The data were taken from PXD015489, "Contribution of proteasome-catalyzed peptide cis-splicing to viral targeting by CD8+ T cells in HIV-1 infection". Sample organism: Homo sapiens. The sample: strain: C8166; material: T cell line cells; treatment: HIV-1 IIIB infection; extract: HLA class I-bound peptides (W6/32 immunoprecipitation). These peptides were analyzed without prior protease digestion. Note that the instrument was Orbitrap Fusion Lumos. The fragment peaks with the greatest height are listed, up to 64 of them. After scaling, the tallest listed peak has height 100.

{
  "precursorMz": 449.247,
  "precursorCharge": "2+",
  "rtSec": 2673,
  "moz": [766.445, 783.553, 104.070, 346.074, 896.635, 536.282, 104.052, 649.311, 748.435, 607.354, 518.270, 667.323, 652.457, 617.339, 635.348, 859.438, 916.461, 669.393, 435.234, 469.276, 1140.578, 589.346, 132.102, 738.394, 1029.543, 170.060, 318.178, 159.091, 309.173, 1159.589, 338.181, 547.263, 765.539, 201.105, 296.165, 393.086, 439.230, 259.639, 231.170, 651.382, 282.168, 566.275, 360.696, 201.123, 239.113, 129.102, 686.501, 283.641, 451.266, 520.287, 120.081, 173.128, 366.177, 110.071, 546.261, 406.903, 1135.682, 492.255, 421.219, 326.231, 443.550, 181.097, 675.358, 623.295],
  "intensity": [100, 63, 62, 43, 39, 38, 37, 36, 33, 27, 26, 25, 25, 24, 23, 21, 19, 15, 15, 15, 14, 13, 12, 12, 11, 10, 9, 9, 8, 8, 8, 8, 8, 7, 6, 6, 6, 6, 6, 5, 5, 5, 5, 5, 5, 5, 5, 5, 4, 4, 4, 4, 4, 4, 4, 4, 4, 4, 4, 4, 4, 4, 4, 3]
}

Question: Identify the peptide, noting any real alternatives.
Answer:
#1 MPTVHTVL - 99%

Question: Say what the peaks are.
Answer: 104.052 (imm. M); 110.071 (imm. H); 132.102 (y1); 201.105 (a2); 231.170 (y2); 283.641 (b5 2+); 338.181 (int. TVH); 435.234 (int. PTVH); 439.230 (int. TVHT); 451.266 (y4-H2O); 469.276 (y4); 536.282 (int. PTVHT); 566.275 (b5); 635.348 (int. PTVHTV); 649.311 (b6-H2O); 651.382 (y6-H2O); 667.323 (b6); 669.393 (y6); 748.435 (y7-H2O); 766.445 (y7)

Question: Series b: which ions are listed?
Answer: b5 and b6.

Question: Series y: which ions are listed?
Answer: y1, y2, y4, y6 and y7.

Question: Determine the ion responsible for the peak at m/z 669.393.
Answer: The peak at m/z 669.393 comes from y6, that is, the last 6 residues (TVHTVL), charge 1+.